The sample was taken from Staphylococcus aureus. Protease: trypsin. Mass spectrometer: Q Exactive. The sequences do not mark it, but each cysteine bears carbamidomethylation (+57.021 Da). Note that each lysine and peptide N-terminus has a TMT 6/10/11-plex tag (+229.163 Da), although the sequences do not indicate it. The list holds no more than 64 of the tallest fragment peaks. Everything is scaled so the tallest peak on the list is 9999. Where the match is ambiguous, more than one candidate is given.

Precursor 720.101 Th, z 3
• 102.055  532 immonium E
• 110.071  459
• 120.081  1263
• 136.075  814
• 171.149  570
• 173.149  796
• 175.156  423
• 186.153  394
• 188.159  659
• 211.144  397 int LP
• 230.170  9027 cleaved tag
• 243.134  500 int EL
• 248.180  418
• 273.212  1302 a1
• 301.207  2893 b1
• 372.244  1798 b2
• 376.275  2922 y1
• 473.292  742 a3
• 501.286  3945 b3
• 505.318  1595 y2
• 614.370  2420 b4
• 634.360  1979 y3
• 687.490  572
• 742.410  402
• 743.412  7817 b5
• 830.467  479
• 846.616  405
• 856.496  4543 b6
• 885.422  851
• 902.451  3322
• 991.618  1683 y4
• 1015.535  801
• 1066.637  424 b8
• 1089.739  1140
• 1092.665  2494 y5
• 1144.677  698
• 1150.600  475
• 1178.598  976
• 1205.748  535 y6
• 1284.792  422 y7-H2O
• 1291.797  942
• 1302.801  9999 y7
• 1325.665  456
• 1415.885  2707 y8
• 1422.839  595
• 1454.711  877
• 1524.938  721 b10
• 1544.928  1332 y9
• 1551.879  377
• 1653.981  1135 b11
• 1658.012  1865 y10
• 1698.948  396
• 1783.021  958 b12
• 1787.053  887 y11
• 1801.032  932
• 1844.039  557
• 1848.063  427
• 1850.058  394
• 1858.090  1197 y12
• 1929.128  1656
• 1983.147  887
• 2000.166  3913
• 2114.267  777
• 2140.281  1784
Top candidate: AAELELPLTKEEK (prob. 0.99)
Bond coverage: 12 of 12; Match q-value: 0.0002; Measured neutral mass: 2157.281 Da; Stretches of unproven order: none